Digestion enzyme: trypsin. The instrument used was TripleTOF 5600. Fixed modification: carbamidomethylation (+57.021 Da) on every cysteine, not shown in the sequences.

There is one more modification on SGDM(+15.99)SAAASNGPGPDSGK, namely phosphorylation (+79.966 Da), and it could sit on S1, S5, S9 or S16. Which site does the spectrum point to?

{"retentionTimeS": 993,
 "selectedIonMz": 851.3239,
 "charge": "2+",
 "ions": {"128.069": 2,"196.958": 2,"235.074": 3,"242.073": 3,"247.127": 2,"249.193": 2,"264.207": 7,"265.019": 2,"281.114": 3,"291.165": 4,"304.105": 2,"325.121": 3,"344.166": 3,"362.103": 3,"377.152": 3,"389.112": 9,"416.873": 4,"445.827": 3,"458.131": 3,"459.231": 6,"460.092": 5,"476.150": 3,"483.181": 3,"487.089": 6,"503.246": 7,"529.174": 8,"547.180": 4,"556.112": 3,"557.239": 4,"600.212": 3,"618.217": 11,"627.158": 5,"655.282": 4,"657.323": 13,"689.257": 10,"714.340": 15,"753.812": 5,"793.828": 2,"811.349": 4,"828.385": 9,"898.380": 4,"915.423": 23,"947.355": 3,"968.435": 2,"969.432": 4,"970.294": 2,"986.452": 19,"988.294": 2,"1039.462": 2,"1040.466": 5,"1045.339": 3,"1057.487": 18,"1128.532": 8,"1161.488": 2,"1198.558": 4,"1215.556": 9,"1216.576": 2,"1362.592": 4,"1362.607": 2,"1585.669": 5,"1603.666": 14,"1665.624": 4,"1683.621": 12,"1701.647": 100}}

Site assignment: S1 (S(+79.97)GDM(+15.99)SAAASNGPGPDSGK). Ion evidence (b4 at 487.089, y14 at 1215.556 and y15 at 1362.592) fits S1, not S5. Putting the modification on S1 matches y10 at 915.423, y11 at 986.452 and y12 at 1057.487; putting it on S9 does not. The modification must be on S1, not on S16, to fit y10 at 915.423, y11 at 986.452 and y12 at 1057.487.

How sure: 0.99
Peak identities: prec = 1701.647, y10 = 915.423, y11 = 986.452, y12 = 1057.487, y8 = 714.340, y7 = 657.323, b7-H3PO4 = 618.217, b8-H3PO4 = 689.257, y9 = 828.385, y14 = 1215.556, b4-H3PO4 = 389.112, y13 = 1128.532, y5 = 503.246, b4 = 487.089, y12-NH3 = 1040.466, y3 = 291.165, y10-NH3 = 898.380, y15 = 1362.592, y11-NH3 = 969.432, b6-H3PO4 = 547.180, y9-NH3 = 811.349, b5-H3PO4 = 476.150, b5-H2O = 556.112, b11 = 1045.339, b3-H3PO4 = 242.073, int M(+15.99)S = 235.074, b11-H3PO4 = 947.355, y11-H2O = 968.435, b10-H2O = 970.294, b10 = 988.294